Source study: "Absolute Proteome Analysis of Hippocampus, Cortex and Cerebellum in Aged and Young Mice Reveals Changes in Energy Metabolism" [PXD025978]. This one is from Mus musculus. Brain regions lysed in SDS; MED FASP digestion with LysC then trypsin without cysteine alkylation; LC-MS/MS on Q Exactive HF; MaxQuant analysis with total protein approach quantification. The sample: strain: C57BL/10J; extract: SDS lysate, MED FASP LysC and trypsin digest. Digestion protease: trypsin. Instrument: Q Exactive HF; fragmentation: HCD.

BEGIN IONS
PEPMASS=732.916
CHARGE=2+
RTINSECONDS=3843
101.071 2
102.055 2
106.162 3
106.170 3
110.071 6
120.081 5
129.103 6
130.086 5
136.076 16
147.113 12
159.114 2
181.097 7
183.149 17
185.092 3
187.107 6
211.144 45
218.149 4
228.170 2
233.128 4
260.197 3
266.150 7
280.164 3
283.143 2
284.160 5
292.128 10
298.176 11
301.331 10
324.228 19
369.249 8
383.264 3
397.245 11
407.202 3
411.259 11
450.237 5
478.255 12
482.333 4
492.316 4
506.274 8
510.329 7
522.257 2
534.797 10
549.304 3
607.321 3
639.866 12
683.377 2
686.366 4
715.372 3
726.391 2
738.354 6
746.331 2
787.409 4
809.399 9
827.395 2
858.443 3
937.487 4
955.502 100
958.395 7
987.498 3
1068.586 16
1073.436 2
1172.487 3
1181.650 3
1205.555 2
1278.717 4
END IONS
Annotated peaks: 147.11 y1 +K | 218.15 y2 +A | 450.24 y4 +TM | 549.30 y5 +V | 686.37 y6 +H | 787.41 y7 +T | 858.44 y8 +A | 955.50 y9 +P | 478.26 y9++ | 1068.59 y10 +L | 534.80 y10++ | 1181.65 y11 +L | 1278.72 y12 +P | 639.87 y12++ | 683.38 y13++ +S | 187.11 b2 +VS | 284.16 b3 +P | 397.25 b4 +L | 510.33 b5 +L | 129.10 y1-H2O | 130.09 y1-NH3 | 937.49 y9-H2O | 266.15 b3-H2O | 492.32 b5-H2O | 159.11 a2 | 369.25 a4 | 482.33 a5 | 183.15 internal PL-CO | 185.09 internal SP | 211.14 internal PL | 280.16 internal SPL-H2O | 298.18 internal SPL | 324.23 internal PLL | 407.20 internal PATH | 411.26 internal SPLL | 506.27 internal PATHV | 607.32 internal PATHVT | 110.07 immonium H
Sequence: VSPLLPATHVTMAK 99%
Chemical formula: C66H113N17O18S | Theoretical neutral mass: 1463.8170 Da | Bonds covered: 12 of 13 | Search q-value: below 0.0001 | Protein: Isoleucine--tRNA ligase, mitochondrial (Iars2, Q8BIJ6) | Species: Mus musculus | Observed mass: 1463.817 Da | Residues the ladder does not order: T11-M12